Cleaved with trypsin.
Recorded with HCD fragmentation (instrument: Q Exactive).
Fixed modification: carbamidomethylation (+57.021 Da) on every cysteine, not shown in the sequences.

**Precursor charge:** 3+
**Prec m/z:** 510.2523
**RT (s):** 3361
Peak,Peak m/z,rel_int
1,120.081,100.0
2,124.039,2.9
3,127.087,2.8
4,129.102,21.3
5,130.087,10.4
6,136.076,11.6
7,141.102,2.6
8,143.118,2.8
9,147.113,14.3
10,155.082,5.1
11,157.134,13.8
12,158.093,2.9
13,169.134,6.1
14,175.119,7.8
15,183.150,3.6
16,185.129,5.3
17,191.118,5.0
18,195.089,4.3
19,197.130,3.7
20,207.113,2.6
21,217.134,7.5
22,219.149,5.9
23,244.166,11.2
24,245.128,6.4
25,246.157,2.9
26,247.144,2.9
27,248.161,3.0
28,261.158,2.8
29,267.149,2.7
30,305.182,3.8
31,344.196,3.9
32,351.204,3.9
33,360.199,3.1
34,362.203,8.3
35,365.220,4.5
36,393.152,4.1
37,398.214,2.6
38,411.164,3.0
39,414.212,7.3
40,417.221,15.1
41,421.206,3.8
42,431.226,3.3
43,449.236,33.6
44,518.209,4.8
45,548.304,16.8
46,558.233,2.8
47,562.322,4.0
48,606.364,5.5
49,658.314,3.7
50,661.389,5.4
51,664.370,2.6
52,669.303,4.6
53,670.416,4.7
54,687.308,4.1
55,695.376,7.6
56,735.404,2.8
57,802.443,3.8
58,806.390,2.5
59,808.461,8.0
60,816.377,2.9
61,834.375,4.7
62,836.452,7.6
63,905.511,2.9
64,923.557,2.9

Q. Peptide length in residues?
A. 14 residues in total.

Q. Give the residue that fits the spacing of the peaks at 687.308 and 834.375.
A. The gap amounts to 147.067; the matching residue is phenylalanine (F) at residue mass 147.068.

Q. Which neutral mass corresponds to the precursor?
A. 1527.735 Da, found by subtracting 1.00728 from the m/z and multiplying the difference by 3.

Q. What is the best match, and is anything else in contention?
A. YIHGN(deam)TFFVSGGTK - high

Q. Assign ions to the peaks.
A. {"120.081": "imm F", "129.102": "y1-H2O", "130.087": "y1-NH3", "136.076": "imm Y", "147.113": "y1", "195.089": "HG internal", "219.149": "FV-CO internal", "247.144": "FV internal", "248.161": "y2", "305.182": "y3", "344.196": "y4-H2O", "362.203": "y4", "411.164": "HGN(deam)T internal", "414.212": "b3", "431.226": "y5-H2O", "449.236": "y5", "548.304": "y6", "669.303": "b6-H2O", "687.308": "b6", "695.376": "y7", "834.375": "b7"}

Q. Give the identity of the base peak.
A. That peak, m/z 120.081, is imm F: the immonium ion of phenylalanine.